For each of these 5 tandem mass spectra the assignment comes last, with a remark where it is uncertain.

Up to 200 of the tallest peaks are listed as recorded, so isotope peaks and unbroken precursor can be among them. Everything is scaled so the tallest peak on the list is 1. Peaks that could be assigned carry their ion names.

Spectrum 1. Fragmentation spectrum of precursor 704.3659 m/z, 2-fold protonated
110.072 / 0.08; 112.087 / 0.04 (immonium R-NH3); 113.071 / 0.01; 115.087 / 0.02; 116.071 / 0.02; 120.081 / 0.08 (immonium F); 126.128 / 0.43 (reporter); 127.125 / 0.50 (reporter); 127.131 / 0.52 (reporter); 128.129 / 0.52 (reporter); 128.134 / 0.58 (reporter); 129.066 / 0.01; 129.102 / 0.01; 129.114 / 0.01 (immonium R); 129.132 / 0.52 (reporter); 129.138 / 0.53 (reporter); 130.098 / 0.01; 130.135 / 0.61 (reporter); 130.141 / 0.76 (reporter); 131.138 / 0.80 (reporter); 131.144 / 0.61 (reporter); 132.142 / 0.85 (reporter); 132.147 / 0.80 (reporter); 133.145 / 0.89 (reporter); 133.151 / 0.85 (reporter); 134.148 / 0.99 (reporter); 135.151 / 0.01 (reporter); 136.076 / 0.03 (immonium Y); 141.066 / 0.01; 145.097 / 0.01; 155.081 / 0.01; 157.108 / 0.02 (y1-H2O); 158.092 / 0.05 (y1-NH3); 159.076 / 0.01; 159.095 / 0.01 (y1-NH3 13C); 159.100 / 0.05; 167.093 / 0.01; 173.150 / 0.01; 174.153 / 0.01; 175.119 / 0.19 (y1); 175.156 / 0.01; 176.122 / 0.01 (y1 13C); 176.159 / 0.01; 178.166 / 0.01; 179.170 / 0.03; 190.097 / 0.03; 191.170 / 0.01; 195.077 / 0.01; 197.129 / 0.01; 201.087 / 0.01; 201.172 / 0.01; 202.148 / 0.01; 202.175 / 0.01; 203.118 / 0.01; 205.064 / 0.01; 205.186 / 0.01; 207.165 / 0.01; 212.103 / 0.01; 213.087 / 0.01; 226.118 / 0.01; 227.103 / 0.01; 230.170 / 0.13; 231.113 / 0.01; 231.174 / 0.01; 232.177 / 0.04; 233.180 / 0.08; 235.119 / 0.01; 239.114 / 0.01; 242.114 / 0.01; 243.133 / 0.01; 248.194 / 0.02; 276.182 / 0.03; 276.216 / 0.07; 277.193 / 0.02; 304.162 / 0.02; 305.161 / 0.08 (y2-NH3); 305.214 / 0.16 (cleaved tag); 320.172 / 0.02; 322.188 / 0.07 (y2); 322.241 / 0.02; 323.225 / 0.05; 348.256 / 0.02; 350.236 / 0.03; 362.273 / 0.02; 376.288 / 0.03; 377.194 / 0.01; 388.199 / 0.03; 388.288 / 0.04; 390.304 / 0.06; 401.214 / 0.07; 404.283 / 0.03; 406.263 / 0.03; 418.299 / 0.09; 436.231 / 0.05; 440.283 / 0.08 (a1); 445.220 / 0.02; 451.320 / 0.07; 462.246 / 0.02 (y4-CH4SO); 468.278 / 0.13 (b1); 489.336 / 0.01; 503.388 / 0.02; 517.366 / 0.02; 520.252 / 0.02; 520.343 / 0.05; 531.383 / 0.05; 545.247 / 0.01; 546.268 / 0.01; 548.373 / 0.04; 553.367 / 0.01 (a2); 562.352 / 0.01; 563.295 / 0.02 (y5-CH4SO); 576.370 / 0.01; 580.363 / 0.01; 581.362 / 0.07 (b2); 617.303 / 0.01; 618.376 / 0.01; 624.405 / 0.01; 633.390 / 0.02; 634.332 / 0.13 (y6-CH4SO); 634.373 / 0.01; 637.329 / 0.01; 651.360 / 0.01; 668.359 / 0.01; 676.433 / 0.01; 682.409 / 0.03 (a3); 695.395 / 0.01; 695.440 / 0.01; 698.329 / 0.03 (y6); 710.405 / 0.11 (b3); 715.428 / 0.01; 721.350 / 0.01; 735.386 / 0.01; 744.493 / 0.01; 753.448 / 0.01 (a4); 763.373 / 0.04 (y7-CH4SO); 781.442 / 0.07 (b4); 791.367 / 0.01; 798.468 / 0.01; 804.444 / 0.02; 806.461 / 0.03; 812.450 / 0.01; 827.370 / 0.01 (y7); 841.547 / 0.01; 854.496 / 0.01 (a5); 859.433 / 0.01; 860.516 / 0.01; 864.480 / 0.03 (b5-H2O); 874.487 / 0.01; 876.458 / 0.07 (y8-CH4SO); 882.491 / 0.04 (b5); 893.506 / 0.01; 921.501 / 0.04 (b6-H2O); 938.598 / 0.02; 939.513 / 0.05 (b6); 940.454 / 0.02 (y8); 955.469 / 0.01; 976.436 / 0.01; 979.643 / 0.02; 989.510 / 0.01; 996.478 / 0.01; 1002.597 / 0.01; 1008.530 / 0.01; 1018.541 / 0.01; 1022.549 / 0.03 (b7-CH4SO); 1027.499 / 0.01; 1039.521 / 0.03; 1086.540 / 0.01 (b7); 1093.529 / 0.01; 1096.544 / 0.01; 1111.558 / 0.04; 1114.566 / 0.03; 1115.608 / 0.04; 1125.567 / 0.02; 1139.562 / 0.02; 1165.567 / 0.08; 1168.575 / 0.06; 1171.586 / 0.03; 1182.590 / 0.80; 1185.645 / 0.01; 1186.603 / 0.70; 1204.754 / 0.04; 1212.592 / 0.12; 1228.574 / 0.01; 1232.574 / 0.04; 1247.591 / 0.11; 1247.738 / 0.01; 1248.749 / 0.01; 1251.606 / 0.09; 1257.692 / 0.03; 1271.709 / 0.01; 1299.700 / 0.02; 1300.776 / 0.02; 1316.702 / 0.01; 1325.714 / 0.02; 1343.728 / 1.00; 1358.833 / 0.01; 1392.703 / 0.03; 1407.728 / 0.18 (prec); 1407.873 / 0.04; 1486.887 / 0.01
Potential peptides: {"(tmtpro)-YLEATGM(ox)FR": 0.95}

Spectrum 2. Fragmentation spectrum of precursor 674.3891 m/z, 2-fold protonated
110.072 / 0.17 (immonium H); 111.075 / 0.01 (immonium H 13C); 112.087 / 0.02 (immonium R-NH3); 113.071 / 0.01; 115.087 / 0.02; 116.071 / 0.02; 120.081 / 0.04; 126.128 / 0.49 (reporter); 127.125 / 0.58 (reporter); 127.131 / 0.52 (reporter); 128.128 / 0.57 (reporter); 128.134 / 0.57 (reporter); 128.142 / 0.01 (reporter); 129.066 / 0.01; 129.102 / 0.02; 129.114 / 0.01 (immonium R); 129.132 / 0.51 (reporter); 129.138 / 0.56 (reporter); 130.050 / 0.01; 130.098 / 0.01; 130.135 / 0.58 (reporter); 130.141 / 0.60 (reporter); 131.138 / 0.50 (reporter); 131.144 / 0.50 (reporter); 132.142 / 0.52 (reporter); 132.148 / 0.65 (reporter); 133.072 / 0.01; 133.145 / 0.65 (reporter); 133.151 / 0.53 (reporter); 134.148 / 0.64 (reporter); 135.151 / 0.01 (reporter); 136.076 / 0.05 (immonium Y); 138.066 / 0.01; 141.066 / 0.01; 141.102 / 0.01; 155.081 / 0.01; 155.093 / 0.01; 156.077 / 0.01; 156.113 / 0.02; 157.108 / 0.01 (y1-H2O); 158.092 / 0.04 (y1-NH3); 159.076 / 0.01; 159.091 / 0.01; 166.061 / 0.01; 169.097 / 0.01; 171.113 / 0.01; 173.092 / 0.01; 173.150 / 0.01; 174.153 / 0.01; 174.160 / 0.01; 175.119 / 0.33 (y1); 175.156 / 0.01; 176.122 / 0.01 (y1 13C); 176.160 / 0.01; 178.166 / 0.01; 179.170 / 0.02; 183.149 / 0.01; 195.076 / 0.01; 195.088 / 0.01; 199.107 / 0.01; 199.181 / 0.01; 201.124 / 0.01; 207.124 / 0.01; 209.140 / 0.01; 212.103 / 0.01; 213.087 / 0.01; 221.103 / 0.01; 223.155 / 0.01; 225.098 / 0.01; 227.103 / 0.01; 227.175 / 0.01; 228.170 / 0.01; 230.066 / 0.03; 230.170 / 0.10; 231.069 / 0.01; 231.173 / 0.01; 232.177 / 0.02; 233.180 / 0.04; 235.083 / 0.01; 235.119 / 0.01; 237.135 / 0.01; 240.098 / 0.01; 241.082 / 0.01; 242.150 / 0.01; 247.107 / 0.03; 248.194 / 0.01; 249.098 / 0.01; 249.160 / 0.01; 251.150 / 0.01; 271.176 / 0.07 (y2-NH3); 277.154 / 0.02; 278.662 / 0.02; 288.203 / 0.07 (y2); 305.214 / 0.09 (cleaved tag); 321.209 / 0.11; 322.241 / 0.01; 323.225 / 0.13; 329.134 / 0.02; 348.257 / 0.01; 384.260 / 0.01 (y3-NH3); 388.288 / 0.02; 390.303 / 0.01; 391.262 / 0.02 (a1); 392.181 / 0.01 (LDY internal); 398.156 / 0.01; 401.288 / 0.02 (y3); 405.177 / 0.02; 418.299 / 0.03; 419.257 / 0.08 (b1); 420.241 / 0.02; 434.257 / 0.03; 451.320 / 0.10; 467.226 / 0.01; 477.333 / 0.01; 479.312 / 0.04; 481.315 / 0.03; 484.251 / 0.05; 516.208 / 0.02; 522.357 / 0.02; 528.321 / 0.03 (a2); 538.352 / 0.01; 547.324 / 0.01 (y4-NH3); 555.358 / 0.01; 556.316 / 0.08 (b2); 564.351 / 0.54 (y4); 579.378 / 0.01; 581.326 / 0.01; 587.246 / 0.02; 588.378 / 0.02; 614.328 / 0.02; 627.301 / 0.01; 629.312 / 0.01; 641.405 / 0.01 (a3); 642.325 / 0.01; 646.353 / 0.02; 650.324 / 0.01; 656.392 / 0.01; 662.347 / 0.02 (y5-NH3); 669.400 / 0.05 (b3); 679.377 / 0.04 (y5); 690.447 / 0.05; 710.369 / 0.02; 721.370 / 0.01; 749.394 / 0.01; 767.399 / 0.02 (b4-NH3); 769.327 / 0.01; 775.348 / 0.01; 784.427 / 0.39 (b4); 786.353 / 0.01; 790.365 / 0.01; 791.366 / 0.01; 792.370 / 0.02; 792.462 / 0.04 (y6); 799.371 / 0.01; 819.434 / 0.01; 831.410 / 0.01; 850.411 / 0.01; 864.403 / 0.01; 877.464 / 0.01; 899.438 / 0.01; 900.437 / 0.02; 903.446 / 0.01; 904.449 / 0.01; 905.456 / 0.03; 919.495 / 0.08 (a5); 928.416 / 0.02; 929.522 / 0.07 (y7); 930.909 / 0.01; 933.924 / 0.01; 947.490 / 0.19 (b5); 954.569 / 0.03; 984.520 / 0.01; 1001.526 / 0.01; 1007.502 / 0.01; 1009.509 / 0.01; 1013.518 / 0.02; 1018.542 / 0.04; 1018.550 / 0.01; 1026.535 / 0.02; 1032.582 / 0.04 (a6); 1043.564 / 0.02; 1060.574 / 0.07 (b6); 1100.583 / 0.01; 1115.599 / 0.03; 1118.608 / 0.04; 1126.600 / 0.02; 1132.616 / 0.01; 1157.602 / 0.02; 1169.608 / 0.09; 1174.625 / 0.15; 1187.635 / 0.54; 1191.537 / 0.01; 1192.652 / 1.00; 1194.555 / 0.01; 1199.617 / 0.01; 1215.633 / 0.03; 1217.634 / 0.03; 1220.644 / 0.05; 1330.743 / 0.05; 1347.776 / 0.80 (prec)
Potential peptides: {"(tmtpro)-NHLDYIIR": 0.95}

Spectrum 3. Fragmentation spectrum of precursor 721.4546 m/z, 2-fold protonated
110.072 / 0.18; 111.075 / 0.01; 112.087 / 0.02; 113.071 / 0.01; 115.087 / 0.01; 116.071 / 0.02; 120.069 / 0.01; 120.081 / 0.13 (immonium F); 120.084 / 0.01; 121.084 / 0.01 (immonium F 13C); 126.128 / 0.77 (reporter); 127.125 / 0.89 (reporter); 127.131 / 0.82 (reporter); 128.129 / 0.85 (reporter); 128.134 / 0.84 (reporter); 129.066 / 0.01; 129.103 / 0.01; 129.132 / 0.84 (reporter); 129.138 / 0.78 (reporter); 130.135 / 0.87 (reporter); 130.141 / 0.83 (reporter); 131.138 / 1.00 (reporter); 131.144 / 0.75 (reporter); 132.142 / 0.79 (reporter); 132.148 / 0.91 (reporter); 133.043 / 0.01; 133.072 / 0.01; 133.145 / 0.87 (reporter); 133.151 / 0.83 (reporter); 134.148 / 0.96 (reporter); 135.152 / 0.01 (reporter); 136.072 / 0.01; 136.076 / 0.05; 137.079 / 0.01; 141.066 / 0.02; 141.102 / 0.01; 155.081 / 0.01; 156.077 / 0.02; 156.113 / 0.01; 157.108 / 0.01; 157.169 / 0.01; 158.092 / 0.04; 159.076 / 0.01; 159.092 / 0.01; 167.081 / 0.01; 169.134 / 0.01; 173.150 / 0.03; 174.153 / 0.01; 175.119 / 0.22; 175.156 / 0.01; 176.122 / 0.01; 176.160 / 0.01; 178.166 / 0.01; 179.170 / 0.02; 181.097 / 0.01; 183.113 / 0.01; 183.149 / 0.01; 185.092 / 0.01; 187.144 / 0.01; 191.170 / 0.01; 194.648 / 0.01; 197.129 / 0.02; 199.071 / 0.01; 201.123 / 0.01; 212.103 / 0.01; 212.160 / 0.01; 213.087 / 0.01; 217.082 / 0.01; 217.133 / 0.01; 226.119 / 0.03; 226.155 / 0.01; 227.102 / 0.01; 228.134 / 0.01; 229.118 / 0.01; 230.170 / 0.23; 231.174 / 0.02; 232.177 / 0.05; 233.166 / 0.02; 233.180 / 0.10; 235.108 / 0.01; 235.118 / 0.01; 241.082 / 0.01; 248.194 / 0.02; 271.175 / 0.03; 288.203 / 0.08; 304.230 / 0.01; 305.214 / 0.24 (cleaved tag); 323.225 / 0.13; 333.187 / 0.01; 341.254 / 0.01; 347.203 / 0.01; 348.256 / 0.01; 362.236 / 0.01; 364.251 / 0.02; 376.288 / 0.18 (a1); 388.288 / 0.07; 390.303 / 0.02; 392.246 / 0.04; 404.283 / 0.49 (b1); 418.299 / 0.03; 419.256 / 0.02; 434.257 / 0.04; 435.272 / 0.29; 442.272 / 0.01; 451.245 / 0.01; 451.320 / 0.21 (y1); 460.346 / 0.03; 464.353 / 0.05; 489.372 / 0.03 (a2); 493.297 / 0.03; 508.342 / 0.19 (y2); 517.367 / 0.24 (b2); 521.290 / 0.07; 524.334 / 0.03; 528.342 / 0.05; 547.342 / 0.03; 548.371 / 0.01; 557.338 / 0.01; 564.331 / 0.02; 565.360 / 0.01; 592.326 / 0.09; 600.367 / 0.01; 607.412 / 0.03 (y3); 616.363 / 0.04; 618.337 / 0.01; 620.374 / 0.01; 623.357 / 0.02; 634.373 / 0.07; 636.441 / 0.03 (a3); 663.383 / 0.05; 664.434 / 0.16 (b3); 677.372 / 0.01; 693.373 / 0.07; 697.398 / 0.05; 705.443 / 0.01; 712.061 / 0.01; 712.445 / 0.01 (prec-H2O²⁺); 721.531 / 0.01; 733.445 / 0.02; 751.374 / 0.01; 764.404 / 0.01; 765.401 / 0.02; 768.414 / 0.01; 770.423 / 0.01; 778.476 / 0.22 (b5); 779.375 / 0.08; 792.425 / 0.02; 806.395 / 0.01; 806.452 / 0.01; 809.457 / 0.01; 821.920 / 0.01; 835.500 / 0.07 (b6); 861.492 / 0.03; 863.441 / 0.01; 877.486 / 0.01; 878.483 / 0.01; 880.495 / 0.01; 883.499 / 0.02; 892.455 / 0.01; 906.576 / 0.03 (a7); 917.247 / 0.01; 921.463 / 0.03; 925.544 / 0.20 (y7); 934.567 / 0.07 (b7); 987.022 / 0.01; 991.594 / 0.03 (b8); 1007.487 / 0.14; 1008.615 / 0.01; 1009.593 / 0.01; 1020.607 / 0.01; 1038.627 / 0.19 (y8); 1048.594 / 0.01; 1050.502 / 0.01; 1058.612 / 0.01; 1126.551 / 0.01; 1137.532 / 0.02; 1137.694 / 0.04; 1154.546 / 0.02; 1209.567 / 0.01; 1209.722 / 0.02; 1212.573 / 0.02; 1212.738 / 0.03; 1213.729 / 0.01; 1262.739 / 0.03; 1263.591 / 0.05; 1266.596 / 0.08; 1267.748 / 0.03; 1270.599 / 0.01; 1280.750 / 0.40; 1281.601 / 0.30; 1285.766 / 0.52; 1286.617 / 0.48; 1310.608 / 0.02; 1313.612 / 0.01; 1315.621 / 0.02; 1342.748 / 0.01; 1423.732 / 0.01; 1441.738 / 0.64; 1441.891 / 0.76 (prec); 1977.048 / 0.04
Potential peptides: {"(tmtpro)-VIFGGGVGK(tmtpro)": 0.95}

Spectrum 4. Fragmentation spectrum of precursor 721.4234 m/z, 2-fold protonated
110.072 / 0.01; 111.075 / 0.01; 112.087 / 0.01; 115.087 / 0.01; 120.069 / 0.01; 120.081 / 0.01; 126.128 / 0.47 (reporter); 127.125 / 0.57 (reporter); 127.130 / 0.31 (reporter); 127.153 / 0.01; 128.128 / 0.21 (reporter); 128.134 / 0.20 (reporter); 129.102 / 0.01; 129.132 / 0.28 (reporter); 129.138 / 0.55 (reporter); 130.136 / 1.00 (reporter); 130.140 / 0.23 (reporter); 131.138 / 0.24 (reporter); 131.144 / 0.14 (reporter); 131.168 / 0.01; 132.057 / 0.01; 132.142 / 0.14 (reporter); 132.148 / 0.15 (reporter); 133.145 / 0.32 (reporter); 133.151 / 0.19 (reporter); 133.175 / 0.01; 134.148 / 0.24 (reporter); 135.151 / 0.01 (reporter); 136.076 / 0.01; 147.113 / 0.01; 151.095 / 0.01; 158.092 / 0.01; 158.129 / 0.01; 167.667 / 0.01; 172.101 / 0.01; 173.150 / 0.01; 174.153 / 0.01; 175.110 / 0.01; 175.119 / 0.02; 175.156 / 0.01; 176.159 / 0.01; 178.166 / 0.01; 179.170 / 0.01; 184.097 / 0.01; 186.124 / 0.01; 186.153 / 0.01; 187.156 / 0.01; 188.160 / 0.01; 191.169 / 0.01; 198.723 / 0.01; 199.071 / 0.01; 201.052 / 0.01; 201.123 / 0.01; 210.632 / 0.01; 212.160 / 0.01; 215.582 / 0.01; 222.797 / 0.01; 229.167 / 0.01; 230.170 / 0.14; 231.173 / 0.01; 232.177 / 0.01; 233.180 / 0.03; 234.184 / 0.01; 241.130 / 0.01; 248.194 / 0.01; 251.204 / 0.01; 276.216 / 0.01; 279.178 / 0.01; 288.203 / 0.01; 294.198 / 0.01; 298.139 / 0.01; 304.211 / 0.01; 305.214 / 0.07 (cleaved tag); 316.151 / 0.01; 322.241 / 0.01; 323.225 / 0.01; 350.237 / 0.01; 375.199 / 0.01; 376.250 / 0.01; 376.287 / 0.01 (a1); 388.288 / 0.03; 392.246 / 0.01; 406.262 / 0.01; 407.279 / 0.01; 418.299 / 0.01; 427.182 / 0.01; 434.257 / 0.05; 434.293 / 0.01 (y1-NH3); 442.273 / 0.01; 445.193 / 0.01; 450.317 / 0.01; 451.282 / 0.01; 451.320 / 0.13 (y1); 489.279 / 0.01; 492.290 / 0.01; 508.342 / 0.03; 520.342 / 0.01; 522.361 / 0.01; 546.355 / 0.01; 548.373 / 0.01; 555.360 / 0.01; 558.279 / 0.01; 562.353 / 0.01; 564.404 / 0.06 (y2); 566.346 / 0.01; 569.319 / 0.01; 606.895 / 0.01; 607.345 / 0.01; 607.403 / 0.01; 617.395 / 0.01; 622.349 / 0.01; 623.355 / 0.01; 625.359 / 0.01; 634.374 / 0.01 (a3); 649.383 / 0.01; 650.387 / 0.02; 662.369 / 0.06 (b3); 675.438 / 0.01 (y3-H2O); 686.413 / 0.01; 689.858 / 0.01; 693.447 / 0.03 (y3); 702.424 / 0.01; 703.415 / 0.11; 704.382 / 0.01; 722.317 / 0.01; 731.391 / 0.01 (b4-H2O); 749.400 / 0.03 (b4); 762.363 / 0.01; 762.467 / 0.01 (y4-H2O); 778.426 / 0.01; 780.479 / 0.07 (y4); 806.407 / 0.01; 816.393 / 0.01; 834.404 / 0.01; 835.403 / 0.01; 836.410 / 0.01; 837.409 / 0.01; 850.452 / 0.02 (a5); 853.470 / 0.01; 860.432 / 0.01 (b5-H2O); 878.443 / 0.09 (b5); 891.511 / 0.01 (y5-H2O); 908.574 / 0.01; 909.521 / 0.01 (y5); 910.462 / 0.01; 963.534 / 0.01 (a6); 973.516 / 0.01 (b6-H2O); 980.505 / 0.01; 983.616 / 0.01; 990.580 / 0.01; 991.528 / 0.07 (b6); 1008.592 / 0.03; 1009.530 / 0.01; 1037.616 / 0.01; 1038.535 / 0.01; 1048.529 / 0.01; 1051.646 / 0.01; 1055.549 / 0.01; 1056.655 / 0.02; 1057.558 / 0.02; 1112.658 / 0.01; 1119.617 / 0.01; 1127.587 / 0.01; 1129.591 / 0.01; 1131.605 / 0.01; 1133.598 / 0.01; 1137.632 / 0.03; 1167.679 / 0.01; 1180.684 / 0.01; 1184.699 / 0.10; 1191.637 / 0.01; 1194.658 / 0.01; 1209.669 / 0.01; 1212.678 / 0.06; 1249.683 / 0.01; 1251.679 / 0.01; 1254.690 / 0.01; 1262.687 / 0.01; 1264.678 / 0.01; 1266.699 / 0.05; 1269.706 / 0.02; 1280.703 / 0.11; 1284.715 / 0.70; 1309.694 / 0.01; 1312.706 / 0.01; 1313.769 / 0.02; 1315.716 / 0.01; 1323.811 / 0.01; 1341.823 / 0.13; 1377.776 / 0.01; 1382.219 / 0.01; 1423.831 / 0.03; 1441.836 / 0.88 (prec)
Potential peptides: {"(tmtpro)-VEESELK(tmtpro)": 0.75}

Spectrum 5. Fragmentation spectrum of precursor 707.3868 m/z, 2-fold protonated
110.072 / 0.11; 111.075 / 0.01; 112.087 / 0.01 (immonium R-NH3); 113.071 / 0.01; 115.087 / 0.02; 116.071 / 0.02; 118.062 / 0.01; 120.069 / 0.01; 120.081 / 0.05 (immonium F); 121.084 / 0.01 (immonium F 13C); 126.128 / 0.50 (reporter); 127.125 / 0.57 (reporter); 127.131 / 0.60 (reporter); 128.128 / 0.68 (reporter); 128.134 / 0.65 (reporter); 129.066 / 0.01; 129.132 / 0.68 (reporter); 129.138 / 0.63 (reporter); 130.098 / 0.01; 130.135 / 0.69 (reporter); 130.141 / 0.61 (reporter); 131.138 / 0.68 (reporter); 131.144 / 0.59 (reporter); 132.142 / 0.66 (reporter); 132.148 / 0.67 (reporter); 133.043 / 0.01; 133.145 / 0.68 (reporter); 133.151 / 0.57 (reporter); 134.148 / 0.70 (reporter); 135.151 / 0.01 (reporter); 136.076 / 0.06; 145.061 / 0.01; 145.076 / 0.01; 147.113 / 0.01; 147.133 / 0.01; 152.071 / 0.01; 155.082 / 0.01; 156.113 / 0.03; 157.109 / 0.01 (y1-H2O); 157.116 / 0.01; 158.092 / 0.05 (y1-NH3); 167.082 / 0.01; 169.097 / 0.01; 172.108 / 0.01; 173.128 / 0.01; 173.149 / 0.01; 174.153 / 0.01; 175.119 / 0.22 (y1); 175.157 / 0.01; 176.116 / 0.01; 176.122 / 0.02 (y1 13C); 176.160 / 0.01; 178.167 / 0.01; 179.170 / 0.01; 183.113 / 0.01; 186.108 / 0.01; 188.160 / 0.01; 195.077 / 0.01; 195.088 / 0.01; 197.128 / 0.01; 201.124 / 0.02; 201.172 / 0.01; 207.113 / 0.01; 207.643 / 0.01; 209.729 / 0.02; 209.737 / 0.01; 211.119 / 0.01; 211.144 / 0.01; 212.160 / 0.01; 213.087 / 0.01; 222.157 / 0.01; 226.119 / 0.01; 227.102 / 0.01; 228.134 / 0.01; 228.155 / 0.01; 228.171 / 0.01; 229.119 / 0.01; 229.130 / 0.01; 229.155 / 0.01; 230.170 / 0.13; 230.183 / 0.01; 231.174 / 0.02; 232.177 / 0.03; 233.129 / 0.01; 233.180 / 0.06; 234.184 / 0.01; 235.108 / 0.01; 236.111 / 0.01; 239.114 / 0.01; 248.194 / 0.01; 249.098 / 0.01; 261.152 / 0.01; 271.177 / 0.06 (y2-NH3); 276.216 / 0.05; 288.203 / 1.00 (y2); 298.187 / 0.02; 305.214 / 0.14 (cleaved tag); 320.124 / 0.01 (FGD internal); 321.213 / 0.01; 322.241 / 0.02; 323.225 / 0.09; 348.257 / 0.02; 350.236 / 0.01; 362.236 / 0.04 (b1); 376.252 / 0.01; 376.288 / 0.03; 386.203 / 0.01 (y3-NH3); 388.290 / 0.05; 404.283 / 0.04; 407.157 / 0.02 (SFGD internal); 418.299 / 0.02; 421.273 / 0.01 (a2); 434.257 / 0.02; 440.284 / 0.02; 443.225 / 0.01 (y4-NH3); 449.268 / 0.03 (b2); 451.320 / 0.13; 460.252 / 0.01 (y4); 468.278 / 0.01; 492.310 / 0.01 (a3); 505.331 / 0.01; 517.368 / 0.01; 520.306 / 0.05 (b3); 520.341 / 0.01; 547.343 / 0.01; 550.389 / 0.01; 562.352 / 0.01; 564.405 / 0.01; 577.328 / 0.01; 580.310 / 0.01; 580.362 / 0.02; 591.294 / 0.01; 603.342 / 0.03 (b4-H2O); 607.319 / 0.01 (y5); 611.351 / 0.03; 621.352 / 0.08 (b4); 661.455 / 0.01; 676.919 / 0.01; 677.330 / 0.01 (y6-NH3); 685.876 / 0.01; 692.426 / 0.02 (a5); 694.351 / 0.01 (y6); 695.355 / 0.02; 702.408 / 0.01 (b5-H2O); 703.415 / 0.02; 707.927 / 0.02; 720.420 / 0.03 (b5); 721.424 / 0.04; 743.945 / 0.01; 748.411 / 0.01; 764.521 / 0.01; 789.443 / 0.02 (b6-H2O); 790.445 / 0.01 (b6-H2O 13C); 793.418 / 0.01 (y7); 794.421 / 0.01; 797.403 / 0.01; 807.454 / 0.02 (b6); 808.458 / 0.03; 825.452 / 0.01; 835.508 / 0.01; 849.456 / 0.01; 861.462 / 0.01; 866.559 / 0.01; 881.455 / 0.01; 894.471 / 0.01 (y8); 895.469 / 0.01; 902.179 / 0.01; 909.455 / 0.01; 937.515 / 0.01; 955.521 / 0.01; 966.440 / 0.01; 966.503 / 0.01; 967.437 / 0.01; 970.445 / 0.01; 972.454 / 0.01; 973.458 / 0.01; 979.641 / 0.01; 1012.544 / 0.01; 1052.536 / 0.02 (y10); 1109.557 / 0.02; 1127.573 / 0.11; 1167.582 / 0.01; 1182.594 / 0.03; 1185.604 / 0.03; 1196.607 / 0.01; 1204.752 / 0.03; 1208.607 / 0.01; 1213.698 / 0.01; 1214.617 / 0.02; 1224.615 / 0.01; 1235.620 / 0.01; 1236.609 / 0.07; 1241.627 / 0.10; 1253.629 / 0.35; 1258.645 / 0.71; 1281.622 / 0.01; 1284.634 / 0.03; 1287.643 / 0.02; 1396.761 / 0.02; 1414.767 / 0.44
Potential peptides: {"(tmtpro)-GSATVSFGDLR": 0.95}

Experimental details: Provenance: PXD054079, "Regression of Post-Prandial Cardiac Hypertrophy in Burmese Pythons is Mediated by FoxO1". The biological source of the sample is Python bivittatus. Digested with trypsin. Mass spectrometer: Q Exactive HF-X. The software merged each recognised isotope cluster into one peak at charge 1.